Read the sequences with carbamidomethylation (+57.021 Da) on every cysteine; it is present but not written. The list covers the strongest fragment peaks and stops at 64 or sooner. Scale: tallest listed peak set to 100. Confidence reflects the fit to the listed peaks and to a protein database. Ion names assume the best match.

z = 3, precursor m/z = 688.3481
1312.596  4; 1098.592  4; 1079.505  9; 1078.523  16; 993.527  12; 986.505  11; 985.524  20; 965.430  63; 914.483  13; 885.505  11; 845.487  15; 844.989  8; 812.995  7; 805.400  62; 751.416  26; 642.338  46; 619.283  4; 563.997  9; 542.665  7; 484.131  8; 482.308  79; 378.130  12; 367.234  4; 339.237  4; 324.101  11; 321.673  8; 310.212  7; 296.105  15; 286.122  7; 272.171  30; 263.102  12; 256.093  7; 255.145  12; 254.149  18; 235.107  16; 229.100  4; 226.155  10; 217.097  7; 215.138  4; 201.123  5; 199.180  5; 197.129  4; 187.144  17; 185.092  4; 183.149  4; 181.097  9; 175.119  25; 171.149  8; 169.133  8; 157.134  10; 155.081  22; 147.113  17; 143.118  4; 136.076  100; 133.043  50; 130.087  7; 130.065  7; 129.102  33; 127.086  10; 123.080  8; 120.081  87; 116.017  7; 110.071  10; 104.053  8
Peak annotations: 175.12 y1 +R, 272.17 y2 +P, 482.31 y4 +PL, 642.34 y5 +C, 321.67 y5^2, 805.40 y6 +Y, 965.43 y7 +C, 1078.52 y8 +I, 155.08 b2 +GP, 254.15 b3 +V, 367.23 b4 +L, 751.42 b8, 914.48 b9 +Y, 985.52 b10 +A, 1098.59 b11 +I, 255.15 y2-17, 127.09 a2, 226.16 a3, 339.24 a4, 169.13 int PV-28, 197.13 int PV, 229.10 int PM, 235.11 int YA, 286.12 int GPM, 296.11 int CY-28, 310.21 int PVL, 324.10 int CY, 484.13 int CYC, 104.05 immonium M, 133.04 immonium C(cam), 136.08 immonium Y
Putative IDs:
- GPVLGPMVYAICYCPLPR (prob. 0.99)
Mods: only the fixed ones
Chemical formula: C94H147N23O23S3
Calculated mass: 2062.0202 Da
Explained intensity: 65%
Cleavages seen: 12 of 17
Source protein: Ribonuclease H2 subunit A (RNASEH2A, O75792)
Organism: Homo sapiens
Order not shown by the fragments: G1-P2, G5-V8, P15-L16

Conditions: Sample origin: Homo sapiens. Conditions of this sample: strain: primary erythroid progenitor (CFU-E) cells; material: whole cell lysate; clinical group: healthy donor; treatment: unstimulated, growth factor deprived; method: label-free LC-MS/MS, Q Exactive. Digested with trypsin. Precursors were fragmented using HCD.